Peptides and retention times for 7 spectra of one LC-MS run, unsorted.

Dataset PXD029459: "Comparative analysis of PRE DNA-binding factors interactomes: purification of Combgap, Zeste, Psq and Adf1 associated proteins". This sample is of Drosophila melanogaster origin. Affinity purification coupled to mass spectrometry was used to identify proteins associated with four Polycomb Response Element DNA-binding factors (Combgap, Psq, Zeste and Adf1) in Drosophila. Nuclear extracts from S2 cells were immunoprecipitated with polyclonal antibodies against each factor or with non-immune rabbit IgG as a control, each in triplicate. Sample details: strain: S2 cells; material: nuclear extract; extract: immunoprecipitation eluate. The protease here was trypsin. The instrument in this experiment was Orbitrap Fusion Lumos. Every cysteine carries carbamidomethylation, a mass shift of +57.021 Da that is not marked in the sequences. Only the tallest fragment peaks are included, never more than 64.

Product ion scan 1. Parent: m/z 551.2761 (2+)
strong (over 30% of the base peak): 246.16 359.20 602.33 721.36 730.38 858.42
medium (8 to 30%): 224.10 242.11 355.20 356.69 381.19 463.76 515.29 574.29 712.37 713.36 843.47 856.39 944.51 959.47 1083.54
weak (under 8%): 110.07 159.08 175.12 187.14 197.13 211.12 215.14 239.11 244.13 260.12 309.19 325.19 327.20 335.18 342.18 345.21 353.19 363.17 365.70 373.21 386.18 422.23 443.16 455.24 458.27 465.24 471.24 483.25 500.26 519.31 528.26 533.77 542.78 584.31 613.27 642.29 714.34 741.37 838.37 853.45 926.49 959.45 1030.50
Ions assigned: 175.12 = y1, 246.16 = y2, 574.29 = y5, 721.36 = y6, 858.42 = y7, 959.47 = y8, 1030.50 = y9, 244.13 = b3, 381.19 = b4, 528.26 = b5, 642.29 = b6, 741.37 = b7, 856.39 = b8, 471.24 = y8-H2O 2+, 363.17 = b4-H2O, 838.37 = b8-H2O, 353.19 = a4, 500.26 = a5, 386.18 = internal-THF, 110.07 = imm(H)
Peptide matches:
  AATHFNVDAR, 99%
RT (min): 19.8

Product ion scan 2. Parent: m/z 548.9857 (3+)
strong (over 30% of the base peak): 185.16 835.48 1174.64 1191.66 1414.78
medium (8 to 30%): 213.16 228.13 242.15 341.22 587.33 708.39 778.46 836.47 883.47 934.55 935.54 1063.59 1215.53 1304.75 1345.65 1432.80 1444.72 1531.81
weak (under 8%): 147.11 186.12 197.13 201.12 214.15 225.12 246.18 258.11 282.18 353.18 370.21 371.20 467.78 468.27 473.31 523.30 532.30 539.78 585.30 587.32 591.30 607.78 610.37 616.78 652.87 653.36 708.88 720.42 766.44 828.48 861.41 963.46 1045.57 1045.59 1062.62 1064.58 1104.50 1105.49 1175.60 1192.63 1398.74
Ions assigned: 147.11 = y1, 246.18 = y2, 473.31 = y4, 610.37 = y5, 778.46 = y7, 835.48 = y8, 934.55 = y9, 467.78 = y9 2+, 1063.59 = y10, 532.30 = y10 2+, 1191.66 = y11, 1304.75 = y12, 652.87 = y12 2+, 1432.80 = y13, 766.44 = y14 2+, 213.16 = b2, 341.22 = b3, 1174.64 = y11-NH3, 708.39 = y13-NH3 2+, 185.16 = a2, 214.15 = internal-QI-CO, 228.13 = internal-VQ, 242.15 = internal-QI, 258.11 = internal-QQ(+0.98), 371.20 = internal-IQQ(+0.98)
Peptide matches:
  IVQIQQ(+0.98)VGPAHLNVK, 95%
RT (min): 39.0

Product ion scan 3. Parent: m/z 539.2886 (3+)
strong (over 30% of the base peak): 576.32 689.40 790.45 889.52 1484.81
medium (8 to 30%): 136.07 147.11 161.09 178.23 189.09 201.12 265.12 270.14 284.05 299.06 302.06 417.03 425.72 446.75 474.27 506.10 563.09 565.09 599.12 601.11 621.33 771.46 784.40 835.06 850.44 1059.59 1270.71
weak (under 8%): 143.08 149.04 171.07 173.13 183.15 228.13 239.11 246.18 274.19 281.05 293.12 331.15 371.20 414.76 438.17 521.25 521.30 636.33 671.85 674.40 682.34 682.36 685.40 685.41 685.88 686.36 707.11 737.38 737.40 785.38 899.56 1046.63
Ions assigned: 147.11 = y1, 246.18 = y2, 173.13 = y3 2+, 674.40 = y6, 771.46 = y7, 899.56 = y8, 1046.63 = y9, 1270.71 = y11, 685.40 = y12 2+, 1484.81 = y13
Peptide matches:
  MDVSHFKPSELVVK, 99%
RT (min): 43.2

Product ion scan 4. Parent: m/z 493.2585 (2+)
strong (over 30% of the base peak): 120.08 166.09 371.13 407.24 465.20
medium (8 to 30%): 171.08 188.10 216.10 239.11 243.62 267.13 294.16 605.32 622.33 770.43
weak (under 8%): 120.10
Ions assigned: 166.09 = y1, 267.13 = y2, 770.43 = y7, 216.10 = b2, 622.33 = b6, 188.10 = a2, 294.16 = internal-GVH, 407.24 = internal-GVHL, 120.08 = imm(F)
Peptide matches:
  NTGVHLPTF, 99%
RT (min): 52.5

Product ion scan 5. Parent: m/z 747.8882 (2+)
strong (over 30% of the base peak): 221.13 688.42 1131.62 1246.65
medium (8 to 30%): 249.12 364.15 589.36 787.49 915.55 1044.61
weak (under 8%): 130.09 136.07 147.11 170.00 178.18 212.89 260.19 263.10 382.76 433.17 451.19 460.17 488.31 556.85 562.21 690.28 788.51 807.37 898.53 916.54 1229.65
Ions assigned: 147.11 = y1, 260.19 = y2, 488.31 = y4, 589.36 = y5, 688.42 = y6, 787.49 = y7, 915.55 = y8, 1044.61 = y9, 1131.62 = y10, 1246.65 = y11, 249.12 = b2, 364.15 = b3, 130.09 = y1-NH3, 898.53 = y8-NH3, 433.17 = b4-H2O, 562.21 = b5-H2O, 690.28 = b6-H2O, 221.13 = a2, 460.17 = internal-DSEQ
Peptide matches:
  TFDSEQVVTDLLK, 99%
RT (min): 64.1

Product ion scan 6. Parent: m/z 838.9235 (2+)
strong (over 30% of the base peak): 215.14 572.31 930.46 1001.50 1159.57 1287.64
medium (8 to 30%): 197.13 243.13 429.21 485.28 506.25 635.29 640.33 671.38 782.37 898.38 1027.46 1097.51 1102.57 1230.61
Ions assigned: 485.28 = y4, 572.31 = y5, 671.38 = y6, 1102.57 = y10, 1159.57 = y11, 1230.61 = y12, 1287.64 = y13, 243.13 = b2, 429.21 = b4-H2O, 215.14 = a2, 197.13 = internal-PV
Peptide matches:
  ELFGAGTACVVSPVNR, 99%
RT (min): 48.3

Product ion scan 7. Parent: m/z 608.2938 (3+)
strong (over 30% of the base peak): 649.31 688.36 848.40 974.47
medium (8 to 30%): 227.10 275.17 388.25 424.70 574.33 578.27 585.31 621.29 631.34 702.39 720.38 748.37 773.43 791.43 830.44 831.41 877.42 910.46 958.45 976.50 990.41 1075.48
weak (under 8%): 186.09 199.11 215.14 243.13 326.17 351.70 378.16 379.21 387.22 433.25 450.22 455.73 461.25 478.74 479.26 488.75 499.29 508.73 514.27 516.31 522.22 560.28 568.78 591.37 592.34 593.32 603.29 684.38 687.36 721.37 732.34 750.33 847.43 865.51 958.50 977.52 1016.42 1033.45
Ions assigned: 450.22 = y3, 578.27 = y4, 649.31 = y5, 748.37 = y6, 877.42 = y7, 974.47 = y8, 522.22 = b4, 621.29 = b5, 1075.48 = b9, 514.27 = y4-CH4SO, 585.31 = y5-CH4SO, 684.38 = y6-CH4SO, 478.74 = y8-H2O 2+, 227.10 = b2-NH3, 603.29 = b5-H2O, 326.17 = internal-VEP
Peptide matches:
  DKDYVVEPEVAQM(+15.99)QR, 99%
RT (min): 26.7